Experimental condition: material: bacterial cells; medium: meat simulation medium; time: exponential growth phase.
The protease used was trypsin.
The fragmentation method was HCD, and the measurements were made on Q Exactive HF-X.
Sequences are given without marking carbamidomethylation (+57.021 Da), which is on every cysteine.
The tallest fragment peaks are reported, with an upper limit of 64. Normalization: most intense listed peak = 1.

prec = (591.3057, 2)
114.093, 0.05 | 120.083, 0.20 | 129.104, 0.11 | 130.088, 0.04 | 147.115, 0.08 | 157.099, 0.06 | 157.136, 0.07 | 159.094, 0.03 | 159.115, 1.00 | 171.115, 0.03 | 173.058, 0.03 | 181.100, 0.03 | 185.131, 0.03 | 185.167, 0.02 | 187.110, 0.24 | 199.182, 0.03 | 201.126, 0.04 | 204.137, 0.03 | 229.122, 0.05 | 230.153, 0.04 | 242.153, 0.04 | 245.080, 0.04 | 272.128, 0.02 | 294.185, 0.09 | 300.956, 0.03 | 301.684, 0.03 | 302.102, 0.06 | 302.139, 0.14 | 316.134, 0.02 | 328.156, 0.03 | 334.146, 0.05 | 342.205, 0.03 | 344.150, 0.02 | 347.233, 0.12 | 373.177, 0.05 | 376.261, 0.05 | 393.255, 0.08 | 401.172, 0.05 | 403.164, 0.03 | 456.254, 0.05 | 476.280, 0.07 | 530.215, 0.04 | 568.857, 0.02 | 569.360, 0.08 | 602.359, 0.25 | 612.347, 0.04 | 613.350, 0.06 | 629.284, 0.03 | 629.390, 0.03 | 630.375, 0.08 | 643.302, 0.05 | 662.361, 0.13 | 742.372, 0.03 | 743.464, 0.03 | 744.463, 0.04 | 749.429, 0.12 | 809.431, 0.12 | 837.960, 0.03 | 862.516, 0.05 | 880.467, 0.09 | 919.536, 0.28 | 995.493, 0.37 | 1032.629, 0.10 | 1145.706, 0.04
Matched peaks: [(147.115, "y1 +K"), (347.233, "y3 +SL"), (476.280, "y4 +E"), (662.361, "y5 +W"), (809.431, "y6 +F"), (880.467, "y7 +A"), (995.493, "y8 +D"), (187.110, "b2 +SV"), (302.139, "b3 +D"), (373.177, "b4 +A"), (129.104, "y1-H2O"), (130.088, "y1-NH3"), (159.115, "a2"), (201.126, "SL internal"), (316.134, "WE internal"), (334.146, "DAF internal"), (403.164, "WES internal"), (120.083, "Imm-F"), (159.094, "Imm-W")]
Match: SVDAFWESLK (99%)
Precursor error: +17.3 ppm
Intensity explained: 54%
Bonds covered: 7 of 9
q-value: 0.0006
Species: Carnobacterium divergens
Observed mass: 1180.597 Da